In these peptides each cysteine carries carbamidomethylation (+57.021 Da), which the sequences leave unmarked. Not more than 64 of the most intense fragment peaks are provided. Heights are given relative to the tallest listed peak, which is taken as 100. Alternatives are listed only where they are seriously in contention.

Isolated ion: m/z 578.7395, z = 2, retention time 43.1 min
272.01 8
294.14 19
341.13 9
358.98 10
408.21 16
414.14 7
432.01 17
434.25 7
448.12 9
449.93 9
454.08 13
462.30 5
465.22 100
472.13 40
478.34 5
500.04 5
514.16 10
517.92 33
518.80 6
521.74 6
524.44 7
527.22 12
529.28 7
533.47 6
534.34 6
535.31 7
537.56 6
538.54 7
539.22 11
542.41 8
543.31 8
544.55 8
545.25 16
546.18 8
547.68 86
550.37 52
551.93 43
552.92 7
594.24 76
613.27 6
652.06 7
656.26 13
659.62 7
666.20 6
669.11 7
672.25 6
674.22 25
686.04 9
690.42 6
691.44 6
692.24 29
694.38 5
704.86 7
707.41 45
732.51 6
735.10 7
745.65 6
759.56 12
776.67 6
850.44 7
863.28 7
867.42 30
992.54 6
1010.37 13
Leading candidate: (fo)-TCCLEGNFK, low; alternatively T(fo)CCLEGNFK, very low
Same sequence; the site is what is uncertain.
Neutral mass: 1155.464 Da
Peaks accounted for for the first candidate:
272.01 8 b2-H2O+
294.14 19 y2+
341.13 9 n/a
358.98 10 n/a
408.21 16 y3+
414.14 7 n/a
432.01 17 b3-H2O+
434.25 7 y7++
448.12 9 y4-NH3+
449.93 9 n/a
454.08 13 n/a
462.30 5 n/a
465.22 100 y4+
472.13 40 n/a
478.34 5 n/a
500.04 5 n/a
514.16 10 y8++
517.92 33 n/a
518.80 6 n/a
521.74 6 n/a
524.44 7 n/a
527.22 12 n/a
529.28 7 n/a
533.47 6 n/a
534.34 6 n/a
535.31 7 n/a
537.56 6 n/a
538.54 7 n/a
539.22 11 n/a
542.41 8 n/a
543.31 8 n/a
544.55 8 n/a
545.25 16 b4-H2O+
546.18 8 b4-H2O+ isotope
547.68 86 n/a
550.37 52 n/a
551.93 43 n/a
552.92 7 n/a
594.24 76 y5+
613.27 6 n/a
652.06 7 n/a
656.26 13 n/a
659.62 7 n/a
666.20 6 n/a
669.11 7 n/a
672.25 6 n/a
674.22 25 b5-H2O+
686.04 9 n/a
690.42 6 y6-NH3+
691.44 6 n/a
692.24 29 b5+
694.38 5 n/a
704.86 7 n/a
707.41 45 y6+
732.51 6 n/a
735.10 7 n/a
745.65 6 n/a
759.56 12 n/a
776.67 6 n/a
850.44 7 y7-NH3+
863.28 7 b7+
867.42 30 y7+
992.54 6 n/a
1010.37 13 b8+

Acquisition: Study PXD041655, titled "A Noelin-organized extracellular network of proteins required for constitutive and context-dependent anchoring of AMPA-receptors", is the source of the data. Species in the dataset: Mus musculus and Rattus norvegicus. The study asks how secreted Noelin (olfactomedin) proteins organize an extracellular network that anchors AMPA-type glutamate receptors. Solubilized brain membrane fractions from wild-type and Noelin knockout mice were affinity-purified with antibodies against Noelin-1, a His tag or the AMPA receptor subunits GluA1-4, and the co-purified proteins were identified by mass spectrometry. Sample details: method: Orbitrap Elite, nanoLC-MS/MS, CID top-10, positive; genotype: wild type; treatment: affinity purification with anti-GluA1-4 antibody mix. The proteins were cleaved with trypsin. The peptide ions were fragmented by CID. Low-resolution MS/MS; allow 0.5 m/z on fragment masses.